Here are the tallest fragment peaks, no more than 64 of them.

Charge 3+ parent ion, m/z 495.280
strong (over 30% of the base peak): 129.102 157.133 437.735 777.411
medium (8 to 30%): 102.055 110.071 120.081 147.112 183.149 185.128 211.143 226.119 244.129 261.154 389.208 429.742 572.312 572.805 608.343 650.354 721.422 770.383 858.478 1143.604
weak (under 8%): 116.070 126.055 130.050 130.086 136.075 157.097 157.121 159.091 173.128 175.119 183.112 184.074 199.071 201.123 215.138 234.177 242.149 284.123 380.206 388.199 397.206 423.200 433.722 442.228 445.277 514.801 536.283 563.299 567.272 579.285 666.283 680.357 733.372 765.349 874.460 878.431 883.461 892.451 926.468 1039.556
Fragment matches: immonium H at 110.071; y(1)-H2O+ at 129.102; y(1)-NH3+ at 130.086; immonium Y at 136.075; y(1)+ at 147.112; a(2)+ at 157.133; b(2)+ at 185.128; b(3)+ at 242.149; y(2)-NH3+ at 244.129; y(2)+ at 261.154; N(+0.98)GIH internal at 423.200; y(7)++ at 429.742; y(4)+ at 445.277; y(9)++ at 514.801; y(10)++ at 572.312; y(5)+ at 608.343; y(12)++ at 650.354; y(6)+ at 721.422; y(7)+ at 858.478; b(10)+ at 1039.556; y(10)+ at 1143.604
Interpretation: ALGVN(+0.98)GIHLYALNK
Conf.: high
Modified residues: deamidation on N5
Elemental formula: C68H110N18O19
Share of listed intensity explained: 42%
Bond coverage: 10 of 13
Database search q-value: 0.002
From protein: Methylenetetrahydrofolate reductase (GXM18_01110, A0ABX6J296)
Location: 275-288
Protein's organism: Blautia producta
Precursor neutral mass: 1482.818 Da

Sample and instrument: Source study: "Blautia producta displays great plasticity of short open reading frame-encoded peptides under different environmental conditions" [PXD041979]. This one is from Blautia producta ATCC 27340 = DSM 2950. Experimental condition: strain: DSM 2950; genome: CP039126; material: cells; time: exponential phase; medium: YCFA; extract: low-molecular-weight fraction, basic depletion (ACN/TEAB). Digestion protease: trypsin. MS/MS fragmentation: HCD.